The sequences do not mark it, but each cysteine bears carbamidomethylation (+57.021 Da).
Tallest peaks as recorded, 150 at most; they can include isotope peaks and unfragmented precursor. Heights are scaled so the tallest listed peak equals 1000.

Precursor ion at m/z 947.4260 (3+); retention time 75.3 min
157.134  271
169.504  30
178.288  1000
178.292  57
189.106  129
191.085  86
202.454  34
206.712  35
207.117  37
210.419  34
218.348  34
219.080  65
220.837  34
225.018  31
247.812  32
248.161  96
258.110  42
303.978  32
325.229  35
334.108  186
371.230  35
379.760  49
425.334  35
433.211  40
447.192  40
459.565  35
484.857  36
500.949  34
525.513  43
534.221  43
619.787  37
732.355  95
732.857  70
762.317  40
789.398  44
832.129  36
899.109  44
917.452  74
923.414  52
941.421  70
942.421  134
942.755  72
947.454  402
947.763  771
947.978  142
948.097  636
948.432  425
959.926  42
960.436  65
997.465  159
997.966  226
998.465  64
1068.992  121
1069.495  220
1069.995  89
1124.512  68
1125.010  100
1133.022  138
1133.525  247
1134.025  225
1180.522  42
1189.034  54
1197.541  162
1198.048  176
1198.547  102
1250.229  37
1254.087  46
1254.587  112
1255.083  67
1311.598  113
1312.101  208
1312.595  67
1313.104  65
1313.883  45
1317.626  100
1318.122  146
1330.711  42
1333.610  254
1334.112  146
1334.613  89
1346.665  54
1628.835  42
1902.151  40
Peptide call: SMDLEQE[+14.0157]CEQLRE[+14.0157]ELNETNSETK (less likely, 25%) / SMDLEQE[+14.0157]CEQLREE[+14.0157]LNETNSETK (less likely, 25%) / SMDLEQE[+14.0157]CEQLR[+14.0157]EELNETNSETK (less likely, 15%) / SMDLEQE[+14.0157]CEQLREELNE[+14.0157]TNSETK (less likely, 10%)
Measured neutral mass: 2839.256 Da
Peak labels, assuming the first:
mz,ion
189.106,y3++
191.085,a2
219.080,b2
248.161,y2
334.108,b3
447.192,b4
732.355,y12++
732.857,y12++ isotope
917.452,y15++
941.421,precursor-H2O+++
959.926,b15++
960.436,b15++ isotope
997.465,y16++
997.966,y16++ isotope
998.465,y16++ 2nd isotope
1068.992,y17++
1069.495,y17++ isotope
1069.995,y17++ 2nd isotope
1124.512,y18-NH3++
1125.010,y18-NH3++ isotope
1133.022,y18++
1133.525,y18++ isotope
1134.025,y18++ 2nd isotope
1197.541,y19++
1198.048,y19++ isotope
1198.547,y19++ 2nd isotope
1254.087,y20++
1254.587,y20++ isotope
1255.083,y20++ 2nd isotope
1311.598,y21++
1312.101,y21++ isotope
1312.595,y21++ 2nd isotope
1313.104,y21++ 3rd isotope

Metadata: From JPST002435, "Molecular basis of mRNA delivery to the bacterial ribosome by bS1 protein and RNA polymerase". Sample: Escherichia coli. Sample details: fraction: peptide SEC fraction 7. Peptides were produced with trypsin as the protease. Precursors were fragmented using HCD; instrument: Orbitrap Fusion Lumos.